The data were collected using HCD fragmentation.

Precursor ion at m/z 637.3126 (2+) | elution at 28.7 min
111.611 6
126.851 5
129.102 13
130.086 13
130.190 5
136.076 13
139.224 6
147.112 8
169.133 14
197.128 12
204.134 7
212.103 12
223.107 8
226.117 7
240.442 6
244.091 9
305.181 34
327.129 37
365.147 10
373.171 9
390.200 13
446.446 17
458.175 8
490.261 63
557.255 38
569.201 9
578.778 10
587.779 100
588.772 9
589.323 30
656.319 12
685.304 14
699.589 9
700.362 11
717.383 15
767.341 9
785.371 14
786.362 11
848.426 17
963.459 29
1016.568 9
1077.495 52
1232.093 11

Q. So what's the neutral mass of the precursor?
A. Mass (neutral) 1272.611 Da, computed as (m/z − 1.00728) × 2.

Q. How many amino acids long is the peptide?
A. A total of 12 residues.

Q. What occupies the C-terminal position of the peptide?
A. Residue: lysine (K).

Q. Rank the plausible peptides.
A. VPNDMQVGQTGK
Confidence: 99%

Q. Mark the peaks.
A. 587.779 (y11^2+); 490.261 (y5); 1077.495 (y10); 327.129 (int(PND)); 305.181 (y3); 589.323 (y6); 963.459 (y9); 848.426 (y8); 717.383 (y7); 685.304 (b6); 169.133 (a2); 130.086 (y1-NH3); 129.102 (y1-H2O); 197.128 (b2); 212.103 (int(PN)); 700.362 (y7-NH3); 578.778 (y11-H2O^2+); 767.341 (b7-NH3); 147.112 (y1); 204.134 (y2)

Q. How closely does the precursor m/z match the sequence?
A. Calculated m/z 637.3139 implies an error of -2.0 ppm.

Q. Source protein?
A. Electron transfer flavoprotein subunit alpha, mitochondrial (ETFA, P13804), residues 257 to 268.

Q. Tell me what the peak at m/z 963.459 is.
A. Peak m/z 963.459 -> y9: the last 9 residues (DMQVGQTGK), charge 1+.